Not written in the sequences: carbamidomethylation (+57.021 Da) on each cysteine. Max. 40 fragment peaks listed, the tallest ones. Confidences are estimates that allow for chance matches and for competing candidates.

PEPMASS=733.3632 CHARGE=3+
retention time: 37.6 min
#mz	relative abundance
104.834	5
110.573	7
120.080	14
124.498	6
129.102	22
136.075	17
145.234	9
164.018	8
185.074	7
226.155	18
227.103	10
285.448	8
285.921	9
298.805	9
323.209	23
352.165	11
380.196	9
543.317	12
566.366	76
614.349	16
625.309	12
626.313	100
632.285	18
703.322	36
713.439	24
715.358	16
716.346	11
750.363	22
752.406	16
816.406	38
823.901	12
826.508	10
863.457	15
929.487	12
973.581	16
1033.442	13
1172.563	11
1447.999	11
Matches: {"RM[+15.9949]EAQALLQDYISTQSAKE": "90%"}
Modifications: oxidation on M2
Calculated monoisotopic mass: 2197.0685 Da
Precursor error: -0.3 ppm
Intensity explained: 30%
Protein: Alanyl-tRNA editing protein Aarsd1 (AARSD1, Q9BTE6)
Position in protein: 394-412
Observed mass: 2197.068 Da
Ions assigned: 816.41 is b7, 703.32 is b6, 750.36 is y7, 632.29 is b5, 136.08 is immonium Y, 752.41 is b7-CH4SO, 863.46 is y8, 929.49 is b8, 716.35 is b12-NH3^2, 1172.56 is b10, 352.17 is b6^2

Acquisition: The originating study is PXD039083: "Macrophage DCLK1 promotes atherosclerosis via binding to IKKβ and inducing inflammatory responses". The sample is from Homo sapiens. The study asks how macrophage DCLK1 promotes atherosclerosis. Proteins binding DCLK1 were identified by anti-Flag co-immunoprecipitation from 293T cells transfected with Flag-DCLK1, with IgG as negative control, followed by LC-MS/MS. Conditions of this sample: strain: HEK293T; material: cell lysate immunoprecipitate; genotype: Flag-DCLK1 overexpression; extract: co-immunoprecipitation. Protease for the digest: trypsin. Measured on Q Exactive Plus (HCD).